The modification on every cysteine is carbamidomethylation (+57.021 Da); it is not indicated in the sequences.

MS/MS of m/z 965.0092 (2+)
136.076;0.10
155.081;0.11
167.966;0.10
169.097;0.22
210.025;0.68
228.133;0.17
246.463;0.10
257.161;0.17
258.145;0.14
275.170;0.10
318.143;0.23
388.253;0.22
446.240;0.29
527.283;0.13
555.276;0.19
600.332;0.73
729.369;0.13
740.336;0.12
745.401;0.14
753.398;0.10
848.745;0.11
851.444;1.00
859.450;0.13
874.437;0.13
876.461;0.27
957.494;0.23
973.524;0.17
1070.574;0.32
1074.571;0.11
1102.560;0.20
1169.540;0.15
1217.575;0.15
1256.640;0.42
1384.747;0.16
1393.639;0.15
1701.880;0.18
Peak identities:
m/z 136.076: imm Y
m/z 257.161: y2-H2O
m/z 258.145: y2-NH3
m/z 275.170: y2
m/z 388.253: y3
m/z 527.283: y9-NH3²⁺
m/z 600.332: y5
m/z 729.369: y6
m/z 745.401: int. PK(+42.01)YKW
m/z 859.450: b6
m/z 957.494: y8
m/z 1070.574: y9
m/z 1256.640: y10
m/z 1384.747: y11
Proposed peptides:
#1 NPK(+42.01)YKWLEVEPDIQK: 65%
#2 (+42.01)-NPKYKWLEVEPDIQK: 30%
Neutral mass: 1928.004 Da

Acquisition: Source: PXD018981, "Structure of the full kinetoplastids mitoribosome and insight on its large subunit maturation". The study covers Leishmania tarentolae and Trypanosoma cruzi cruzi. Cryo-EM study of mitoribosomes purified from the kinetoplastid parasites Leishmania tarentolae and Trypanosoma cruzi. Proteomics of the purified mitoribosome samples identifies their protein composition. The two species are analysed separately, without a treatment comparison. Run on Q Exactive.